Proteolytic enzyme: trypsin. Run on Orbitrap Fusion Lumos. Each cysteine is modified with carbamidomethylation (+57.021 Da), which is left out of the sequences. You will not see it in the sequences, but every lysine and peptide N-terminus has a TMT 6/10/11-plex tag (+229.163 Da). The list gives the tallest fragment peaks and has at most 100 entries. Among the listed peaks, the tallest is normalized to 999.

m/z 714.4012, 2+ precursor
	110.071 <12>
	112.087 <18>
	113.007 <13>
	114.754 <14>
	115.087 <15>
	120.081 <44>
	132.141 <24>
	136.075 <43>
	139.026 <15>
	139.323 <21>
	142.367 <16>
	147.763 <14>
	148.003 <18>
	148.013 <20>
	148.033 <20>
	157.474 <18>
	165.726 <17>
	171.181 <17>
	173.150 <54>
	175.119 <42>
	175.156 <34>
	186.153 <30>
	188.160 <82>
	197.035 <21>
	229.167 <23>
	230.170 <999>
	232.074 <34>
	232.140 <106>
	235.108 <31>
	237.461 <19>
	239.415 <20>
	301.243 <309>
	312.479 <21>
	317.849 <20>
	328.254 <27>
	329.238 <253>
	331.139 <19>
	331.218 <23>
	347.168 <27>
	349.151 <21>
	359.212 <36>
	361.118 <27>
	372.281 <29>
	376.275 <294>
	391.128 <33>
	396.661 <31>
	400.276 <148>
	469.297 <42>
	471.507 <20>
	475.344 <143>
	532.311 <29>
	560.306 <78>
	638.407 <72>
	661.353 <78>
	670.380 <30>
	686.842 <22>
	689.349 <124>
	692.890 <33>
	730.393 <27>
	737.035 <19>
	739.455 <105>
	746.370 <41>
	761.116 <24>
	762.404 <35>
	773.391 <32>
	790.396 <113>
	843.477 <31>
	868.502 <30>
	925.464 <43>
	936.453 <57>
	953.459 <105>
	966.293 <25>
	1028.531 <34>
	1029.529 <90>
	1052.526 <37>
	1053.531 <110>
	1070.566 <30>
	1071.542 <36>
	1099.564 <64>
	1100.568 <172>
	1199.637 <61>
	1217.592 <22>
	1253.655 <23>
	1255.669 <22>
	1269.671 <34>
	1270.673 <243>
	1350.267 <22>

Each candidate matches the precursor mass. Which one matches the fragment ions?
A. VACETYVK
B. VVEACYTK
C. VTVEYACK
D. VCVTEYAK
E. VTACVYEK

A, peptide VACETYVK.

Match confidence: 0.99
Marked peaks: 136.075 is immonium Y, 230.170 is tag ion, 301.243 is a1+, 329.238 is b1+, 361.118 is internal ACE, 372.281 is a2+, 376.275 is y1+, 391.128 is internal CET, 400.276 is b2+, 475.344 is y2+, 532.311 is a3+, 560.306 is b3+, 638.407 is y3+, 661.353 is a4+, 689.349 is b4+, 739.455 is y4+, 762.404 is a5+, 790.396 is b5+, 868.502 is y5+, 925.464 is a6+, 953.459 is b6+, 1028.531 is y6+, 1052.526 is b7+, 1099.564 is y7+